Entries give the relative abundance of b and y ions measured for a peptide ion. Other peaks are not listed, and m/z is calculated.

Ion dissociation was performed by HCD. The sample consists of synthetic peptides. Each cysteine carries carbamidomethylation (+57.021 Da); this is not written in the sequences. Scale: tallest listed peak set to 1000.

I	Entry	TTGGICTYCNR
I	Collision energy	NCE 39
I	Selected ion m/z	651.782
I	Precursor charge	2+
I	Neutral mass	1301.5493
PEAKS
{175.119, 200} y1
{203.103, 200} b2
{260.124, 10} b3
{289.162, 140} y2
{317.146, 130} b4
{430.230, 10} b5
{449.193, 220} y3
{612.256, 360} y4
{713.304, 510} y5
{873.334, 1000} y6
{986.418, 100} y7
{1043.440, 150} y8
{1100.461, 460} y9
{1201.509, 10} y10
//

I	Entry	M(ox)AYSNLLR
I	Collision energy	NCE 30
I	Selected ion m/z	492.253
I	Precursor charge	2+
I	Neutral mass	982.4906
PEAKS
{175.119, 350} y1
{219.080, 370} b2
{288.203, 100} y2
{382.143, 190} b3
{383.216, 40} y6 2+
{401.287, 80} y3
{515.330, 200} y4
{602.362, 950} y5
{696.302, 20} b6
{765.425, 1000} y6
{836.462, 300} y7
//

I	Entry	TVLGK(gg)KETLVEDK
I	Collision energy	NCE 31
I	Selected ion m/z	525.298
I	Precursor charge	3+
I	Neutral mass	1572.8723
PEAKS
{147.113, 70} y1
{201.123, 360} b2
{262.140, 160} y2
{314.207, 20} b3
{391.182, 80} y3
{481.264, 10} y8 2+
{490.251, 70} y4
{602.333, 100} y9 2+
{603.335, 50} y5
{630.843, 340} y10 2+
{687.385, 1000} y11 2+
{704.383, 40} y6
{714.391, 10} b12 2+
{736.920, 40} y12 2+
{833.425, 30} y7
{870.504, 10} b7
{961.520, 40} y8
//

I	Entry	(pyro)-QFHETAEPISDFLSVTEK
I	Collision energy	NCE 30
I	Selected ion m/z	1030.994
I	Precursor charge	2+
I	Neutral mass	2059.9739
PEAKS
{147.113, 90} y1
{276.155, 80} y2
{377.203, 370} y3
{396.167, 640} b3
{476.271, 100} y4
{518.740, 20} b9 2+
{525.209, 770} b4
{563.304, 290} y5
{619.770, 10} b11 2+
{626.257, 530} b5
{676.388, 90} y6
{693.304, 20} b12 2+
{697.294, 390} b6
{749.846, 10} b13 2+
{793.362, 20} b14 2+
{823.456, 140} y7
{826.337, 1000} b7
{893.420, 30} b16 2+
{901.944, 100} y16 2+
{923.389, 50} b8
{938.483, 70} y8
{1025.515, 180} y9
{1036.473, 90} b9
{1123.505, 20} b10
{1138.599, 40} y10
{1235.652, 930} y11
{1238.532, 100} b11
{1364.694, 200} y12
{1385.601, 70} b12
{1435.731, 190} y13
{1498.685, 60} b13
{1536.779, 200} y14
{1585.717, 20} b14
{1665.822, 70} y15
//

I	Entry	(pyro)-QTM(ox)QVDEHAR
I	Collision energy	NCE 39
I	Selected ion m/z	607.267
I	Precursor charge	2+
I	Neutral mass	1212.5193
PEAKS
{175.119, 350} y1
{213.087, 20} b2
{246.156, 330} y2
{314.146, 40} y5 2+
{360.122, 280} b3
{363.680, 30} y6 2+
{383.215, 480} y3
{427.709, 10} y7 2+
{488.181, 140} b4
{501.227, 10} y8 2+
{512.258, 600} y4
{587.249, 20} b5
{627.284, 1000} y5
{726.353, 450} y6
{854.411, 210} y7
//